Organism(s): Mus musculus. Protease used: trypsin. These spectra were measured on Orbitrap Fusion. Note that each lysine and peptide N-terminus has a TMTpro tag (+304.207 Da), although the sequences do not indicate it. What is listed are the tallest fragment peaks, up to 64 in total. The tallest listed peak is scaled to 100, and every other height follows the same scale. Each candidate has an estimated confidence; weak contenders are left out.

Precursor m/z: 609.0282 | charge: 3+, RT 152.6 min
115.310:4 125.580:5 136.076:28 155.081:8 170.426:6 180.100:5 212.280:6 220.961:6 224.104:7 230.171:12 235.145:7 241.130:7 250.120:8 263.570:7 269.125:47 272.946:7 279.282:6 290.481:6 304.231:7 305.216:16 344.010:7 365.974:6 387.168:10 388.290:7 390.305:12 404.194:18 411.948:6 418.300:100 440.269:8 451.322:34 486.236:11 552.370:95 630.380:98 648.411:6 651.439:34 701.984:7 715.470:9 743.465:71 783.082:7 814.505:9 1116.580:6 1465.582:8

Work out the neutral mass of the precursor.
Multiplying (m/z − 1.00728) by 3 gives a neutral mass of 1824.063 Da.

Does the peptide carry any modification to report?
Negative.

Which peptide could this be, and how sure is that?
LPDLPGNYVTK
Probability correct: 0.99

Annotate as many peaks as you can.
- 451.322: y1+
- 552.370: y2+
- 651.439: y3+
- 814.505: y4+
- 418.300: b1+
- 630.380: b3+
- 743.465: b4+
- 390.305: a1+
- 715.470: a4+
- 155.081: int. PG
- 269.125: int. PGN
- 136.076: Imm-Y
- 305.216: whole tag

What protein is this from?
Pregnancy zone protein (Pzp, Q61838), residues 1323 to 1333.

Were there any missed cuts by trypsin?
There are none.

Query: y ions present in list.
y1, y2, y3 and y4.